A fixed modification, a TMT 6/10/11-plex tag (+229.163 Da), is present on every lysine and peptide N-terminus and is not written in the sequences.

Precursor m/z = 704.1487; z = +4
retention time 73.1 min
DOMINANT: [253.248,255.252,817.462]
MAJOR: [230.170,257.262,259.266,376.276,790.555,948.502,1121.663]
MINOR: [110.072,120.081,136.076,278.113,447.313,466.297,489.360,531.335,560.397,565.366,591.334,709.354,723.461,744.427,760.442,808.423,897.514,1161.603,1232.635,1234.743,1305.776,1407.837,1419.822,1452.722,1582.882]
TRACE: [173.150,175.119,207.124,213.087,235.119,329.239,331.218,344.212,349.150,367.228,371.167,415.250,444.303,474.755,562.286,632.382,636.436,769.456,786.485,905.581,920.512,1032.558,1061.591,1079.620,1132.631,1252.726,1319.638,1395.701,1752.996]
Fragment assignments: y1 +K (376.276), y3 +GK (790.555), y4 +D (905.581), y6 +SE (1121.663), y7 +L (1234.743), y8 +A (1305.776), y9 +N (1419.822), y10 +Y (1582.882), y12 +AV (1752.996), b1 +T (331.218), b2 +I (444.303), b3 +S (531.335), b4 +T (632.382), b5 +Q (760.442), b6 +G (817.462), b7 +M (948.502), b8 +L (1061.591), b9 +A (1132.631), a7 (920.512), int(YNA) (349.150), Y immonium (136.076), whole tag (230.170)
What it could be:
1. TISTQGMLAVYNALSEDGKK	very high, 99%
Modifications: only the fixed ones | Formula: C115[13C]12H212N27[15N]3O38S | Observed mass: 2812.566 Da

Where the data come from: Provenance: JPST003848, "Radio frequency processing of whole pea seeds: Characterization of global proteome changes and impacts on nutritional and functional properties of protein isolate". organism=Lathyrus oleraceus subsp. oleraceus. Sample details: material: seed protein isolate. Proteolysis was carried out with trypsin. Measurements were performed with Q Exactive as the instrument.